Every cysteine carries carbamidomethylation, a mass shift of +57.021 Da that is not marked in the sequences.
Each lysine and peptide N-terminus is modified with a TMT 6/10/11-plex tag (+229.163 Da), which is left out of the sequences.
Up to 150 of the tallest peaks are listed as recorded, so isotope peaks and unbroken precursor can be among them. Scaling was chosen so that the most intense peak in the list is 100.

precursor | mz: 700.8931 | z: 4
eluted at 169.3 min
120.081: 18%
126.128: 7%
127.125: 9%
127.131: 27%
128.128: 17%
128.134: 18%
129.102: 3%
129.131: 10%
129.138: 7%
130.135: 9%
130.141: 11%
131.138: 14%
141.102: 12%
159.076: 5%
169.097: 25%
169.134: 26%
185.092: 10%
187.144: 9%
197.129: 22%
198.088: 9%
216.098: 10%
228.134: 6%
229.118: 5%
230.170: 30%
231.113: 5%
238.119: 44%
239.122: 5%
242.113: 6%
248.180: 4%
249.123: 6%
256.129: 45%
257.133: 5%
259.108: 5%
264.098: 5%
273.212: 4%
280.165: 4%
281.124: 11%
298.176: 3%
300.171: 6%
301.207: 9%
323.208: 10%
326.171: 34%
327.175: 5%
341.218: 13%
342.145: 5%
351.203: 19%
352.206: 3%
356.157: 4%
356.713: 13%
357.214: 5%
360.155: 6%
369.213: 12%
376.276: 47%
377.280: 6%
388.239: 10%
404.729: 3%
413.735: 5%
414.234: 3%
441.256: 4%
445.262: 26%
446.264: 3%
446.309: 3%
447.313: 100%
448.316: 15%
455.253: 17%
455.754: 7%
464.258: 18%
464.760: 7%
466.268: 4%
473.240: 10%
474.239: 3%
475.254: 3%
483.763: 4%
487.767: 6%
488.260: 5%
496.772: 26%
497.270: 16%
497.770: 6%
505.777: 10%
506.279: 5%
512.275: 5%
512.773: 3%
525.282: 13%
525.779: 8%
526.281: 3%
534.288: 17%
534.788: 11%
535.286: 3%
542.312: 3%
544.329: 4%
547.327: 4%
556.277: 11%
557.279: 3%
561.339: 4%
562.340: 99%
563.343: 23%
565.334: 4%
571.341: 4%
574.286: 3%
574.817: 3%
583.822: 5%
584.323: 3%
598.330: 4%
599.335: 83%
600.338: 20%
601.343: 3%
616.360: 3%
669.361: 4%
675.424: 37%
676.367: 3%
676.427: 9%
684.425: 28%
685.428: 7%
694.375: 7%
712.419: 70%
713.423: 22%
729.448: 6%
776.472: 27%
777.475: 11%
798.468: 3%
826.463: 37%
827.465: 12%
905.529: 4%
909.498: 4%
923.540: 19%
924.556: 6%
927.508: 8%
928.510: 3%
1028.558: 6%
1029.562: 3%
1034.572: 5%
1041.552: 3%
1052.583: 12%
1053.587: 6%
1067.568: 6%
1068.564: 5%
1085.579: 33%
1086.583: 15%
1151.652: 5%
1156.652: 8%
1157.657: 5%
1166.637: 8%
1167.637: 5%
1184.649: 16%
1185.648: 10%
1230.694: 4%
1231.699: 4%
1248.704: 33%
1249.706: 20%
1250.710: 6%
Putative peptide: ASGPGLNTTGVPASLPVEFTIDAK 99%
PTMs: only the fixed ones
Monoisotopic mass: 2799.5424 Da
Mass error: +0.3 ppm
Bond coverage: 20 of 23
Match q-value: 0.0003
Protein match: Filamin-A (FLNA, P21333)
Residues: 1550-1573
Protein's organism: Homo sapiens
Measured neutral mass: 2799.543 Da
Order not shown by the fragments: P12-L15
Ions assigned: 120.08 = immonium F; 126.13 = reporter ion; 127.13 = reporter ion; 127.13 = reporter ion; 128.13 = reporter ion; 128.13 = reporter ion; 129.13 = reporter ion; 129.14 = reporter ion; 130.14 = reporter ion; 130.14 = reporter ion; 131.14 = reporter ion; 141.10 = PA-CO internal; 159.08 = TG internal; 169.10 = PA internal; 169.13 = VP-CO internal; 197.13 = VP internal; 198.09 = NT-H2O internal; 216.10 = NT internal; 228.13 = LN internal; 229.12 = VE internal; 230.17 = cleaved tag; 231.11 = FT-H2O internal; 238.12 = PAS-H2O internal; 239.12 = PAS-H2O internal iso1; 242.11 = SGP internal; 249.12 = FT internal; 256.13 = PAS internal; 257.13 = PAS internal iso1; 273.21 = a1; 280.17 = SLP-H2O internal; 298.18 = SLP internal; 301.21 = b1; 326.17 = PVE internal; 327.18 = PVE internal iso1; 369.21 = PASL internal; 376.28 = y1; 377.28 = y1 iso1; 388.24 = b2; 445.26 = b3; 446.26 = b3 iso1; 447.31 = y2; 448.32 = y2 iso1; 466.27 = PASLP internal; 473.24 = PVEF internal; 474.24 = PVEF internal iso1; 542.31 = b4; 544.33 = y3-H2O; 562.34 = y3; 563.34 = y3 iso1; 565.33 = PASLPV internal; 571.34 = a5; 574.29 = PVEFT internal; 599.34 = b5; 600.34 = b5 iso1; 601.34 = b5 iso2; 675.42 = y4; 676.43 = y4 iso1; 684.43 = a6; 685.43 = a6 iso1; 712.42 = b6; 713.42 = b6 iso1; 776.47 = y5; 777.48 = y5 iso1; 798.47 = a7; 826.46 = b7; 827.47 = b7 iso1; 905.53 = y6-H2O; 909.50 = b8-H2O; 923.54 = y6; 927.51 = b8; 928.51 = b8 iso1; 1028.56 = b9; 1029.56 = b9 iso1; 1034.57 = y7-H2O; 1052.58 = y7; 1053.59 = y7 iso1; 1067.57 = b10-H2O; 1068.56 = b10-H2O iso1; 1085.58 = b10; 1086.58 = b10 iso1; 1151.65 = y8; 1156.65 = a11; 1157.66 = a11 iso1; 1166.64 = b11-H2O; 1167.64 = b11-H2O iso1; 1184.65 = b11; 1185.65 = b11 iso1; 1230.69 = y9-H2O; 1231.70 = y9-H2O iso1; 1248.70 = y9; 1249.71 = y9 iso1; 1250.71 = y9 iso2

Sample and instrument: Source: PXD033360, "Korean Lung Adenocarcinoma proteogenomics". Material from Homo sapiens was analysed. Proteins were cut into peptides with trypsin. Mass spectrometer: Q Exactive. Fragmentation method: HCD.